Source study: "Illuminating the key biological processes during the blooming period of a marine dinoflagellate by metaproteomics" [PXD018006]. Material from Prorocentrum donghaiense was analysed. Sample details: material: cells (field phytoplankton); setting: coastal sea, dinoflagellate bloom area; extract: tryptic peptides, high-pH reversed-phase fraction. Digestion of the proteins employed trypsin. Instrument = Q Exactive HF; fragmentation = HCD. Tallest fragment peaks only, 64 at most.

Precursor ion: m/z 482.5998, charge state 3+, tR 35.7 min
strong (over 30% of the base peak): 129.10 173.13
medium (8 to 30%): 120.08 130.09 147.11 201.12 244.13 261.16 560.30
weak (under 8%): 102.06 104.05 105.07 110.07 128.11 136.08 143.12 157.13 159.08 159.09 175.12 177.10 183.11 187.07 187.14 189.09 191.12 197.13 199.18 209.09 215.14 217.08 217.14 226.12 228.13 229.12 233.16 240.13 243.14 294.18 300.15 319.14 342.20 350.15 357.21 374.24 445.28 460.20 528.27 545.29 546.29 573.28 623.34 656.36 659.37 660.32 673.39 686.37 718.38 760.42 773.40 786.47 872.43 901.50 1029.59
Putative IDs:
1) SISEKDLIDAINK, probability 99%
Elemental formula: C62H108N16O23; Calculated monoisotopic mass: 1444.7773 Da; Explained intensity: 74%
Assigned peaks: y1 (147.11) | y2 (261.16) | y3 (374.24) | y4 (445.28) | y5 (560.30) | y6 (673.39) | y7 (786.47) | y8 (901.50) | y9 (1029.59) | y11^2+ (623.34) | b2 (201.12) | b5 (545.29) | b6 (660.32) | b7 (773.40) | y1-H2O (129.10) | y1-NH3 (130.09) | y2-H2O (243.14) | y2-NH3 (244.13) | y3-NH3 (357.21) | y6-NH3 (656.36) | b2-H2O (183.11) | b5-NH3 (528.27) | a2 (173.13) | internal-DA-CO (159.08) | internal-DA (187.07) | internal-SE-CO (189.09) | internal-SE (217.08) | internal-IN (228.13) | internal-DL (229.12) | internal-IDA (300.15) | internal-DLI (342.20) | internal-SEKD (460.20) | immonium E (102.06)